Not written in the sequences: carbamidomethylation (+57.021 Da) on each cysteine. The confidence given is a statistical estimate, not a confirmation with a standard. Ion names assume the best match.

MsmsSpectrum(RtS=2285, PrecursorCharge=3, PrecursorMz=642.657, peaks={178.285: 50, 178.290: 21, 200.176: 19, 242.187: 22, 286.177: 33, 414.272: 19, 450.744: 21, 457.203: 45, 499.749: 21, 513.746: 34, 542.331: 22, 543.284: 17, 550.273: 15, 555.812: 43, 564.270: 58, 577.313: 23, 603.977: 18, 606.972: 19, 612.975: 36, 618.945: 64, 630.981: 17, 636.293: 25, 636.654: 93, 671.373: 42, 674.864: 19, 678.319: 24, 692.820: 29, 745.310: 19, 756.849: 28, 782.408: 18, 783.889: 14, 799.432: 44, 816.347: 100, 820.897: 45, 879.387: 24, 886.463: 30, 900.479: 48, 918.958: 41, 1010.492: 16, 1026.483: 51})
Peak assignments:
y(3)	286.18
y(4)	414.27
y(8) 2+	450.74
b(8) 2+	457.20
b(9) 2+	513.75
y(5)	542.33
y(10) 2+	555.81
b(10) 2+	564.27
precursor-H2O 3+	636.65
y(6)	671.37
b(12) 2+	692.82
b(6)	745.31
b(13) 2+	756.85
y(7)-NH3	782.41
y(7)	799.43
b(7)	816.35
b(14) 2+	820.90
y(8)	900.48
b(16) 2+	918.96
b(9)	1026.48
Match: YQQHGMAPLTQEQKPVA
Confidence: high
Runners-up: none
Intensity explained: 63%
Backbone bonds with an ion: 10 of 16
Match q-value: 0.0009
From protein: Cell division protein FtsZ (ftsZ, P0A9A8)
Taxon: Escherichia coli
Precursor neutral mass: 1924.949 Da
Residues the ladder does not order: Y1-M6, P15-V16

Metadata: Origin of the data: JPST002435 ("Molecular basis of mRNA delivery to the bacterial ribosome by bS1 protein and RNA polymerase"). Sample species: Escherichia coli. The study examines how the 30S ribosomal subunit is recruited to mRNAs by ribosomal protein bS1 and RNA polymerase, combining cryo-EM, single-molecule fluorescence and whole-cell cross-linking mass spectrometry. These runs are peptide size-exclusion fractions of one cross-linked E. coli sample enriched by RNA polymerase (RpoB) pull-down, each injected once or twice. enzyme=trypsin. MS/MS on Orbitrap Fusion Lumos, fragmentation by HCD.